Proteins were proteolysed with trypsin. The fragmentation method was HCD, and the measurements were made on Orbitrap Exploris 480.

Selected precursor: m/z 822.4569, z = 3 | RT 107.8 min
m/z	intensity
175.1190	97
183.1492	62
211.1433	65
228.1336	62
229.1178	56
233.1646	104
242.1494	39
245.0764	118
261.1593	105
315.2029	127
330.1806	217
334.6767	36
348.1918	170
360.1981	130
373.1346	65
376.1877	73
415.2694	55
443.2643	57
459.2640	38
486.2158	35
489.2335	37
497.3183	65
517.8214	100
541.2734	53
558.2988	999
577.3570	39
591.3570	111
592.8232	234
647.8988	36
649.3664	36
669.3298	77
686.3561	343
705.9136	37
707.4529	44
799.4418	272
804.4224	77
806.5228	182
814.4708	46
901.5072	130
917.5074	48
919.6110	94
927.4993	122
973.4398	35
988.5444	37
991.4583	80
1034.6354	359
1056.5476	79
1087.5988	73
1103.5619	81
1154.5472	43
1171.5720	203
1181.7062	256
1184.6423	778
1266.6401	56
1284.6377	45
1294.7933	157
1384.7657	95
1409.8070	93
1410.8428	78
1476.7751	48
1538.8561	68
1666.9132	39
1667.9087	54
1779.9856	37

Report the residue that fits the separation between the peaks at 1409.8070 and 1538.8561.
gap=129.0491; residue=glutamate (E); residue mass=129.0426

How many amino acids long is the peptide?
It contains 21 residues.

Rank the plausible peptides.
LNIRPLVLDFIDEQLQPTGQR
Certainty: 99%

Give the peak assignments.
175.1190: y1; 183.1492: int(PL-CO); 211.1433: int(PL); 228.1336: b2; 229.1178: int(LD); 233.1646: int(FI-CO); 242.1494: int(QL); 245.0764: int(DE); 261.1593: int(FI); 334.6767: y6-H2O++; 360.1981: y3; 373.1346: int(DEQ); 376.1877: int(LDF); 486.2158: int(IDEQ); 497.3183: b4; 517.8214: b9++; 541.2734: y5-NH3; 558.2988: y5; 591.3570: b10++; 647.8988: b11++; 669.3298: y6-NH3; 686.3561: y6; 707.4529: b6; 799.4418: y7; 806.5228: b7; 919.6110: b8; 927.4993: y8; 1034.6354: b9; 1056.5476: y9; 1154.5472: y10-NH3; 1171.5720: y10; 1181.7062: b10; 1266.6401: y11-H2O; 1294.7933: b11; 1409.8070: b12; 1538.8561: b13; 1666.9132: b14; 1667.9087: b14 13C; 1779.9856: b15
Apparently also in the isolation window: EKVDPYMQPLYDALNDFLPAK (3+, m/z 823.08): 315.2029: y3; 804.4224: y7; 917.5074: y8; 988.5444: y9; 991.4583: b8; 1476.7751: y13